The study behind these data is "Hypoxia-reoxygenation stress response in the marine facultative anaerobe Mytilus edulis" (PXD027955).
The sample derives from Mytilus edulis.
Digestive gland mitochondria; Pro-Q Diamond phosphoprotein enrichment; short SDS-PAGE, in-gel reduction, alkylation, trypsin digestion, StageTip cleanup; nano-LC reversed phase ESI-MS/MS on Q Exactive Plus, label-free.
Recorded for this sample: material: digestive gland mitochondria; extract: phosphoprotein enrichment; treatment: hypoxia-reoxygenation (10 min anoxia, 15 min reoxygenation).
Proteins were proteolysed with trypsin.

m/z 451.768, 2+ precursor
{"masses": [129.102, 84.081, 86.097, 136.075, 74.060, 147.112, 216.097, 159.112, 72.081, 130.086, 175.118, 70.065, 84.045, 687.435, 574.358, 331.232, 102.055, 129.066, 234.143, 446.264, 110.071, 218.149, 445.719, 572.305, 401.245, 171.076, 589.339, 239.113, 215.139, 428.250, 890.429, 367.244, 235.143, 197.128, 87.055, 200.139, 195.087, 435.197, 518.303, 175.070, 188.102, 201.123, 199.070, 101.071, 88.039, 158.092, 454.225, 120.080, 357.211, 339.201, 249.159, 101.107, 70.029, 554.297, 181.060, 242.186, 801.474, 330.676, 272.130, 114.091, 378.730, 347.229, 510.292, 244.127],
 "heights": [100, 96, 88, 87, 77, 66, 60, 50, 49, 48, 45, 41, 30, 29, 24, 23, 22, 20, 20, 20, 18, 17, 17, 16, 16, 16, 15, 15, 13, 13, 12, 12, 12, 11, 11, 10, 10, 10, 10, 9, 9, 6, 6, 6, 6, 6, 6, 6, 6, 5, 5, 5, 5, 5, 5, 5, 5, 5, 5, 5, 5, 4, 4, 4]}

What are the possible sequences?
TNLKDIAK [0.99]

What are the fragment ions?
74.060 a1
84.081 immonium K-NH3
86.097 immonium L/I
87.055 immonium N
88.039 immonium D
101.107 immonium K
129.102 y1-H2O
130.086 y1-NH3
147.112 y1
188.102 a2
199.070 b2-NH3
200.139 y2-H2O
201.123 y2-NH3
216.097 b2
218.149 y2
331.232 y3
357.211 internal LKD
401.245 y7 2+
428.250 y4-H2O
446.264 y4
554.297 b5-H2O
572.305 b5
574.358 y5
687.435 y6
801.474 y7

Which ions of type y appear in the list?
y1, y2, y3, y4, y5, y6 and y7.